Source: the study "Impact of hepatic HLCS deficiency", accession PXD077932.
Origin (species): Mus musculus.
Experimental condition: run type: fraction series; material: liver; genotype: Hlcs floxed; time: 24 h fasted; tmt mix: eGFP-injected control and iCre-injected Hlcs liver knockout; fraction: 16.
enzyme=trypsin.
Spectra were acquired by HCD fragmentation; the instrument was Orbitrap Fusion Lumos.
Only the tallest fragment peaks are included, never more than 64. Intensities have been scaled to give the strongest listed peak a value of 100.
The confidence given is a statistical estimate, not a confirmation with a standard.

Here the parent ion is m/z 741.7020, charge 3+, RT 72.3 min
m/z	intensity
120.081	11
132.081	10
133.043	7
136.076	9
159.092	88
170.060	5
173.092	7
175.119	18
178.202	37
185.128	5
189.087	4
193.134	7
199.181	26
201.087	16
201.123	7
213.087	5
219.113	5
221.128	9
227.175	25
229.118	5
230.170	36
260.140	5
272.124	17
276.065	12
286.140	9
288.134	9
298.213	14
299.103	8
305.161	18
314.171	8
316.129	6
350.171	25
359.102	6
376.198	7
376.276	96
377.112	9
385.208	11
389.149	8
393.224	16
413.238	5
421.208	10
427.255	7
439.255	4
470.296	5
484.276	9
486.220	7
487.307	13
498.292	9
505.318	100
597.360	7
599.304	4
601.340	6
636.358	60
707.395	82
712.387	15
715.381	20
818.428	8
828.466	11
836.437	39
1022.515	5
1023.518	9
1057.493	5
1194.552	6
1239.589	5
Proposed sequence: LLAEAVDLC[Carbamidomethyl]DTWEAMEK[TMT6plex]
Confidence: secure
PTMs: carbamidomethylation on C9 and a TMT 6/10/11-plex tag on K17; Molecular formula: C94[13C]4H156N21[15N]O32S2; Calculated mass: 2222.0802 Da; Precursor mass error: +1.8 ppm; Matched intensity: 73%; Protein match: 3-alpha-hydroxysteroid dehydrogenase type 1 (Akr1c14, Q91WT7); Species: Mus musculus; Order not shown by the fragments: L8-T11
Fragment matches:
ion	m/z
y1 +K[TMT6plex]	376.28
y2 +E	505.32
y3 +M	636.36
y4 +A	707.40
y5 +E	836.44
y6 +W	1022.52
b2 +LL	227.18
b3 +A	298.21
b4 +E	427.26
b5 +A	498.29
b6 +V	597.36
b7 +D	712.39
y2-H2O	487.31
y5-H2O	818.43
a2	199.18
a5	470.30
internal-AE-CO	173.09
internal-LA	185.13
internal-AE	201.09
internal-DL-CO	201.12
internal-DL	229.12
internal-TW-CO	260.14
internal-AEA	272.12
internal-C[Carbamidomethyl]D	276.07
internal-AVD	286.14
internal-TW	288.13
internal-LAE	314.17
internal-WE	316.13
internal-C[Carbamidomethyl]DT-H2O	359.10
internal-C[Carbamidomethyl]DT	377.11
internal-LAEA	385.21
internal-DLC[Carbamidomethyl]	389.15
immonium C(cam)	133.04
immonium W	159.09
cleaved tag	230.17